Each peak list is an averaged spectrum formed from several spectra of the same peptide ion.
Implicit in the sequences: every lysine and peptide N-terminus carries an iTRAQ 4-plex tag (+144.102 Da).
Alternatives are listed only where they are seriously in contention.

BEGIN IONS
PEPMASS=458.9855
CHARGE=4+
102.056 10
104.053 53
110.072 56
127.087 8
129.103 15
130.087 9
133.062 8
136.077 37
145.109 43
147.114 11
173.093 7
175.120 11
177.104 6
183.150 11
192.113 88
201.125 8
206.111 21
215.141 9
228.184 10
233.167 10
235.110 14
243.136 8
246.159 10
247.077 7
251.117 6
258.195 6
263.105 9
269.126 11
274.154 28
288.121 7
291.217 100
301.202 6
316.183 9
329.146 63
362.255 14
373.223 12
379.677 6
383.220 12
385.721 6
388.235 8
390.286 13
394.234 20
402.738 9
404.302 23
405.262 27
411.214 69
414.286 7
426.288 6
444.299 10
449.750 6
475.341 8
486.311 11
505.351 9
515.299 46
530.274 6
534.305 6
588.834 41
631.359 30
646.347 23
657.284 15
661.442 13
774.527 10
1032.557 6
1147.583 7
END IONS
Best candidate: EHMDFLERPENK, probability 99%
PTMs: only the fixed ones | Calculated mass: 1831.9131 Da | Share of listed intensity explained: 63% | Backbone bonds with an ion: 10 of 11 | Stretches of unproven order: L6-E7
Peaks accounted for:
291.217 y1
405.262 y2
534.305 y3
631.359 y4
316.183 y4++
394.234 y5++
515.299 y7++
588.834 y8++
646.347 y9++
274.154 b1
411.214 b2
206.111 b2++
657.284 b4
329.146 b4++
388.235 y2-NH3
385.721 y5-NH3++
449.750 y6-H2O++
246.159 a1
383.220 a2
215.141 internal-LE-CO
235.110 internal-DF-CO
243.136 internal-LE
247.077 internal-MD
263.105 internal-DF
102.056 Imm-E
104.053 Imm-M
110.072 Imm-H
145.109 tag ion

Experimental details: Biological source: Plasmodium falciparum. The data were collected using HCD fragmentation.